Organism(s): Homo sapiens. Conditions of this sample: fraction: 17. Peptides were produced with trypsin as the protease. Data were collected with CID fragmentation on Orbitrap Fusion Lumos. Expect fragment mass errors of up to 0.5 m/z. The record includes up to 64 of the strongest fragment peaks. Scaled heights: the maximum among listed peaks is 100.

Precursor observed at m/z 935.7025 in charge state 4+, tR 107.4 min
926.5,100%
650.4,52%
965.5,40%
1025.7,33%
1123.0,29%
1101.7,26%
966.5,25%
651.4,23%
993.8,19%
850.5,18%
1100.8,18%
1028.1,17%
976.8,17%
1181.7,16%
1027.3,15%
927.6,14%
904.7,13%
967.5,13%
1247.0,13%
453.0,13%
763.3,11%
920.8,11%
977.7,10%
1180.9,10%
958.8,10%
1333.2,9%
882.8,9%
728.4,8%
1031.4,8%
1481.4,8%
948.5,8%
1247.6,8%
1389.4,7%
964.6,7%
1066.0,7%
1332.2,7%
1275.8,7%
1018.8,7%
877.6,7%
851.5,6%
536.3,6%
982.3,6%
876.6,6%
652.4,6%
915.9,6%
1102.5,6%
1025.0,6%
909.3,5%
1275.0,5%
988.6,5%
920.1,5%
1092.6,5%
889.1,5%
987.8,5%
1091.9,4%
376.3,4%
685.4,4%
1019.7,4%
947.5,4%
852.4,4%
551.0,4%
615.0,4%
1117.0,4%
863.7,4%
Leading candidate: [+229.1629]-TDTK[+229.1629]PVQMMNM[+15.9949]EATFC[+57.0215]MGNIDSINC[+57.0215]K[+229.1629]
P(correct): 0.30
Alternatives: [+229.1629]-TDTK[+229.1629]PVQMM[+15.9949]NMEATFC[+57.0215]MGNIDSINC[+57.0215]K[+229.1629] (confidence 0.30); [+229.1629]-TDTK[+229.1629]PVQM[+15.9949]MNMEATFC[+57.0215]MGNIDSINC[+57.0215]K[+229.1629] (confidence 0.25); [+229.1629]-TDTK[+229.1629]PVQMMNMEATFC[+57.0215]M[+15.9949]GNIDSINC[+57.0215]K[+229.1629] (confidence 0.10)
Source protein: Serpin B5 (SERPINB5, P36952) | Taxon: Homo sapiens
Fragment annotation, taking the likeliest candidate: 376.3 (y1), 453.0 (b4^2), 536.3 (y2), 551.0 (b6^2), 615.0 (b7^2), 650.4 (y3), 651.4 (y3 iso1), 763.3 (y4), 850.5 (y5), 851.5 (y5 iso1), 904.7 (b4), 947.5 (y6-18), 948.5 (y6-17), 965.5 (y6), 966.5 (y6 iso1), 976.8 (b13^2), 1027.3 (b14^2), 1100.8 (b6 or b15^2), 1180.9 (b16^2), 1247.6 (y19-18^2), 1275.0 (b18^2)